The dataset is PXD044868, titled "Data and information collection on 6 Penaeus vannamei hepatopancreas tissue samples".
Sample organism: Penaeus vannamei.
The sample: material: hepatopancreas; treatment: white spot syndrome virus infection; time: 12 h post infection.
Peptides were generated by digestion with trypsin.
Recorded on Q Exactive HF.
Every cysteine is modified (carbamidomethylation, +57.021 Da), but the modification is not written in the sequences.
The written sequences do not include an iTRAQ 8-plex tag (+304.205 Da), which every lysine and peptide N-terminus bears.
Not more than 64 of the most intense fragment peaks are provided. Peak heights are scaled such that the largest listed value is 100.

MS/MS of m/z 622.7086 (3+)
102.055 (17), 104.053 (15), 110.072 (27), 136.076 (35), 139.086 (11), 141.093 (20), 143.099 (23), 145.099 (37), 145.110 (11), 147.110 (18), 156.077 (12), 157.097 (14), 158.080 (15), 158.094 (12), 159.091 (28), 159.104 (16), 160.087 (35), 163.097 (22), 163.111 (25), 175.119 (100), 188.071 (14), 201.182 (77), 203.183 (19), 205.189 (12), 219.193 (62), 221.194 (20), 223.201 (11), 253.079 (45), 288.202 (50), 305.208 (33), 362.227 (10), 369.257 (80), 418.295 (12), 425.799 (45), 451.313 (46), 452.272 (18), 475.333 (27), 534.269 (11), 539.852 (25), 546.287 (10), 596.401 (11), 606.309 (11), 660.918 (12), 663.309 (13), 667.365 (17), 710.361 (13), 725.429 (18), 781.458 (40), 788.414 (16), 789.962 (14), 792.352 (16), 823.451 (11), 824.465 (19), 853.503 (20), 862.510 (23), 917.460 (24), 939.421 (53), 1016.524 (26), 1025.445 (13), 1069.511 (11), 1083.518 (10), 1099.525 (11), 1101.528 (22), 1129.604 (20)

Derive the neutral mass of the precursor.
Neutral mass: 1865.104 Da; formula: (m/z − 1.00728) × 3.

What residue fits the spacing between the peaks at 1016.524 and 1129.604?
Taking the difference yields 113.080, in agreement with leucine or isoleucine (L/I), residue mass 113.084.

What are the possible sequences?
KIVELEEELR (99%)

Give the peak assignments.
175.119 [y1] | 288.202 [y2] | 546.287 [y4] | 788.414 [y6] | 917.460 [y7] | 1016.524 [y8] | 1129.604 [y9] | 369.257 [b1++] | 425.799 [b2++] | 475.333 [b3++] | 539.852 [b4++] | 596.401 [b5++] | 660.918 [b6++] | 725.429 [b7++] | 789.962 [b8++] | 158.094 [y1-NH3] | 781.458 [b8-NH3++] | 102.055 [imm E]

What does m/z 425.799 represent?
m/z 425.799 is identified as b2++, representing the first 2 residues (KI), charge 2+.

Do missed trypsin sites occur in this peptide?
1 (after K1).

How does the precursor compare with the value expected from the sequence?
The error is -2.3 ppm relative to the theoretical m/z of 622.7101.

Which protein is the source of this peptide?
Troponin H (C7M84_017087, A0A3R7PA33), residues 268 to 277 (other genes whose proteins hold it: 1).